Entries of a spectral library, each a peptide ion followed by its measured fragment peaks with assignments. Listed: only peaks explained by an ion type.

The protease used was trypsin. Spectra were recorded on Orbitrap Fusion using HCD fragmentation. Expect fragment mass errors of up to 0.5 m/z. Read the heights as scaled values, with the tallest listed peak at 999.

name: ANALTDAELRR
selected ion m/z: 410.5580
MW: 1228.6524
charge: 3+
580.0 -- 263 = y10^2+ / 522.8 -- 471 = y9^2+ / 487.4 -- 487 = y8^2+ / 444.4 -- 77 = y3 / 431.0 -- 999 = y7^2+ / 380.4 -- 167 = y6^2+ /
322.8 -- 871 = y5^2+ / 240.2 -- 104 = b3-NH3 / 222.9 -- 117 = y3^2+ / 186.2 -- 404 = b2 / 175.1 -- 344 = y1 / 169.1 -- 253 = b2-NH3 /
129.2 -- 336 = b3^2+
$$$$
Confidence in the match: 0.99